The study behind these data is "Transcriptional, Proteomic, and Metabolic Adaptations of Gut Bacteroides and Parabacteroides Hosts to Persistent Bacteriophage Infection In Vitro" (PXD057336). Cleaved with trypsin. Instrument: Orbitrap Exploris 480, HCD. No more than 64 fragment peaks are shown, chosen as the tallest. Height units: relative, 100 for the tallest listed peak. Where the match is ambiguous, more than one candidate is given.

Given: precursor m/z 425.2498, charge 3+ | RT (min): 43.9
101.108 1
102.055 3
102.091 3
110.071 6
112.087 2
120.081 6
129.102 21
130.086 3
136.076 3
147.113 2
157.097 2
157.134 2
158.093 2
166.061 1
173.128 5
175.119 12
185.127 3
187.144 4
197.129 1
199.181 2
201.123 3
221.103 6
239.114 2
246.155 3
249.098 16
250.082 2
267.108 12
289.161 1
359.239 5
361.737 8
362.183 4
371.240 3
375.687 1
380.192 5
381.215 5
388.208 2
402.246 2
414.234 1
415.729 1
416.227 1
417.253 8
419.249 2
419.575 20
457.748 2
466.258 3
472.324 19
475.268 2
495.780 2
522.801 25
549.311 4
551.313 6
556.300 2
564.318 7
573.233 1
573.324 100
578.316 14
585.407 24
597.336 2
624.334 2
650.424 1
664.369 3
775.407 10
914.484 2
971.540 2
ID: KTIRPEFLNR, firm
Modified residues: none
Calculated mass: 1272.7303 Da
Mass error: -2.1 ppm
Explained intensity: 49%
Bonds covered: 8 of 9
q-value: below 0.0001
Neutral mass: 1272.728 Da
Order not fixed by the main ion series: P5-E6
Peak identities: [(101.108, "a1"), (102.055, "immonium E"), (112.087, "immonium R-NH3"), (120.081, "immonium F"), (158.093, "y1-NH3"), (175.119, "y1"), (289.161, "y2"), (371.240, "int(TIR)"), (388.208, "y6²⁺"), (402.246, "y3"), (419.249, "prec-H2O³⁺"), (419.575, "prec-NH3³⁺"), (457.748, "y7-NH3²⁺"), (466.258, "y7²⁺"), (522.801, "y8²⁺"), (549.311, "y4"), (564.318, "y9-H2O²⁺"), (573.324, "y9²⁺"), (775.407, "y6"), (914.484, "y7-NH3")]